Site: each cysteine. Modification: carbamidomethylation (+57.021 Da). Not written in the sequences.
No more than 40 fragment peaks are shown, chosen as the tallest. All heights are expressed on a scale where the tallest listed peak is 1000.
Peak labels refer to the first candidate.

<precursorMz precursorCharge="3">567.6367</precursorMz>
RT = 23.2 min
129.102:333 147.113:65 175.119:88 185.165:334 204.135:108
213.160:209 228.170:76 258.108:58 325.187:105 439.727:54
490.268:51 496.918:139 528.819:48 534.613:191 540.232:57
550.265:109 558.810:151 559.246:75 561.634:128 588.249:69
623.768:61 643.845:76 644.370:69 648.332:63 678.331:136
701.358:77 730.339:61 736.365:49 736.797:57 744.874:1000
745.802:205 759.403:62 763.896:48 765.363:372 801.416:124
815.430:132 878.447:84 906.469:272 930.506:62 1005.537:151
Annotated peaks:
- y12²⁺, 744.874
- a2, 185.165
- b2, 213.160
- y13³⁺, 534.613
- y12³⁺, 496.918
- parent-H2O³⁺, 561.634
- y13²⁺, 801.416
- y1, 175.119
- y11²⁺, 701.358
- y10²⁺, 643.845
- y5, 644.370
- y12-NH3²⁺, 736.365
- b13²⁺, 763.896
- y8²⁺, 528.819
Peptide: VLSDDDKQRLQLDR
Certainty: 99%
PTMs: none; Elemental formula: C70H121N23O26; Explained intensity: 46%; Bond coverage: 7 of 13

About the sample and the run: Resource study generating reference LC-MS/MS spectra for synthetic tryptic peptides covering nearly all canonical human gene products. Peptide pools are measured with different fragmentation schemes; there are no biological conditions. Conditions of this sample: run type: standard. Fragmentation method: HCD. No biological sample was used; the peptides were synthesised.